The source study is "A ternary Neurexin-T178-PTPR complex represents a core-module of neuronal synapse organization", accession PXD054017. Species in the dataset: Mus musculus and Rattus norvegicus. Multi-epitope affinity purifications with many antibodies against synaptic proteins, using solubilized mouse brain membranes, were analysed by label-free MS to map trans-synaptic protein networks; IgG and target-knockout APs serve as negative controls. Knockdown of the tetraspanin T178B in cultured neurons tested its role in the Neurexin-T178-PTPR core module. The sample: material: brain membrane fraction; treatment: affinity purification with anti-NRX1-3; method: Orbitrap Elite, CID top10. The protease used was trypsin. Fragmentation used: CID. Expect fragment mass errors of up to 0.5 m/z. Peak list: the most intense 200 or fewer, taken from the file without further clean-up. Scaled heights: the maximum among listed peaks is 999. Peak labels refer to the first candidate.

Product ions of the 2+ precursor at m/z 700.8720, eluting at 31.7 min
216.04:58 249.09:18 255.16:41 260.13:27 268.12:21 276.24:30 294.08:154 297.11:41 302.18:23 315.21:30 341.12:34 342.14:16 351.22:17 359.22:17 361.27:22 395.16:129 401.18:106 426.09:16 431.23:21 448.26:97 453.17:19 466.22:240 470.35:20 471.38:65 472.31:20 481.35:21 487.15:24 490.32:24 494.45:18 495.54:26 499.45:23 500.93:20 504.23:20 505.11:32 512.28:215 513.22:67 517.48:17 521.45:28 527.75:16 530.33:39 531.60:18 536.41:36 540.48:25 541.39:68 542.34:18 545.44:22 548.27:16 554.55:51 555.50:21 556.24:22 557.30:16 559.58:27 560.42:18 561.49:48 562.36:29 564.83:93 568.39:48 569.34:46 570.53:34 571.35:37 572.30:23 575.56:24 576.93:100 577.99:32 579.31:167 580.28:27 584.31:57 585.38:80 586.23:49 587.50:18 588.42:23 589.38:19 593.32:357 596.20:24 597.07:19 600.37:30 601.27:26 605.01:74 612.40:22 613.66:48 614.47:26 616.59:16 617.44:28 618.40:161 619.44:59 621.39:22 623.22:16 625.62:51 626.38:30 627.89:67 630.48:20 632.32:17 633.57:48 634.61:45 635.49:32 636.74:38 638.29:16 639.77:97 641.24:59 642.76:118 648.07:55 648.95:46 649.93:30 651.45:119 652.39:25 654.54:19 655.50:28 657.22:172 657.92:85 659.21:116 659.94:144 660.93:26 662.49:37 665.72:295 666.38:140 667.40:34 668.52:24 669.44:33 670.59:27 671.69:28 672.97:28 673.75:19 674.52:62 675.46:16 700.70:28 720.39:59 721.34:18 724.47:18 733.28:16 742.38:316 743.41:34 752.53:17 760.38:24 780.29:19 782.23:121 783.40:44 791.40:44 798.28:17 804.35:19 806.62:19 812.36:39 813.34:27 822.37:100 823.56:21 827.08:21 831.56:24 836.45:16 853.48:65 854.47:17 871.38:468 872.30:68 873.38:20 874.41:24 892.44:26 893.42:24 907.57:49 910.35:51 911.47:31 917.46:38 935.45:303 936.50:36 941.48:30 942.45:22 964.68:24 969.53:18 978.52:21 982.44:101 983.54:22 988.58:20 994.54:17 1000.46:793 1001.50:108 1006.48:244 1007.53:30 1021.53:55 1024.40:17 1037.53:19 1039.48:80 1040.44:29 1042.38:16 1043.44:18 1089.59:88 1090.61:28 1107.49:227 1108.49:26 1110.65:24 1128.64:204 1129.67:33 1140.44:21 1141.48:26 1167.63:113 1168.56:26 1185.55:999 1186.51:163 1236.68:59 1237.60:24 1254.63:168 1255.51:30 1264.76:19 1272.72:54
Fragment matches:
y2	294.08
y3	395.16
y4	466.22
y5	579.31
y6	742.38
y7	871.38
y8	1000.46
y9	1128.64
y9^2+	564.83
y10	1185.55
y10^2+	593.32
y11^2+	657.22
b2	216.04
b4	401.18
b5	530.33
b6	659.21
b7	822.37
b8	935.45
b9	1006.48
b10	1107.49
b11	1254.63
y4-H2O	448.26
y8-H2O	982.44
y10-H2O	1167.63
b3-H2O	255.16
b5-H2O	512.28
b6-H2O	641.24
b8-H2O	917.46
b10-H2O	1089.59
y5 isotope	580.28
y6 isotope	743.41
b7 isotope	823.56
y7 isotope	872.30
b8 isotope	936.50
y8-H2O isotope	983.54
y8 isotope	1001.50
b9 isotope	1007.53
b10-H2O isotope	1090.61
b10 isotope	1108.49
y9 isotope	1129.67
y10 isotope	1186.51
b11 isotope	1255.51
Ranked matches:
* SKGKEEYIATFK, probability 99%
Modifications: none; Chemical formula: C64H101N15O20; Precursor error: -3.8 ppm; Precursor neutral mass: 1399.729 Da